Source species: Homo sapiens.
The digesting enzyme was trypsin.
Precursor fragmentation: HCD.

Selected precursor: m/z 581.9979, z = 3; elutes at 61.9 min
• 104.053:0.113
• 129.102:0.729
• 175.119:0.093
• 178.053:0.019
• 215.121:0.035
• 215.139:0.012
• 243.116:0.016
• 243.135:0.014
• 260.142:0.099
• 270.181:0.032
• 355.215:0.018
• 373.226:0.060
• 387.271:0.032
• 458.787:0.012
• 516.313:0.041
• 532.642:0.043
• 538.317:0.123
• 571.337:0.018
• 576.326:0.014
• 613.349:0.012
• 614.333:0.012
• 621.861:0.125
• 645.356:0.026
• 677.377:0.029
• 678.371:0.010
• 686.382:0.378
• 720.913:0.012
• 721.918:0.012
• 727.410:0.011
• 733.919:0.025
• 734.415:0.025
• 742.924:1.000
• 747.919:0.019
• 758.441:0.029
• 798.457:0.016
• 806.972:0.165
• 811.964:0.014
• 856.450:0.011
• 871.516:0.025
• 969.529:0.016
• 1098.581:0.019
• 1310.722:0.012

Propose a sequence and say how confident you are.
MKIETNRLLEELVR
Match confidence: 99%

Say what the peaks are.
104.053 is imm. M | 175.119 is y1 | 215.139 is int IE-CO | 243.116 is b2-NH3 | 243.135 is int IE | 260.142 is b2 | 355.215 is b3-H2O | 373.226 is b3 | 387.271 is y3 | 516.313 is y4 | 538.317 is y13(3+) | 571.337 is y9(2+) | 576.326 is precursor-NH3(3+) | 613.349 is y10-NH3(2+) | 621.861 is y10(2+) | 645.356 is y5 | 677.377 is y11-H2O(2+) | 686.382 is y11(2+) | 733.919 is y12-H2O(2+) | 734.415 is y12-NH3(2+) | 742.924 is y12(2+) | 758.441 is y6 | 798.457 is y13-NH3(2+) | 806.972 is y13(2+) | 871.516 is y7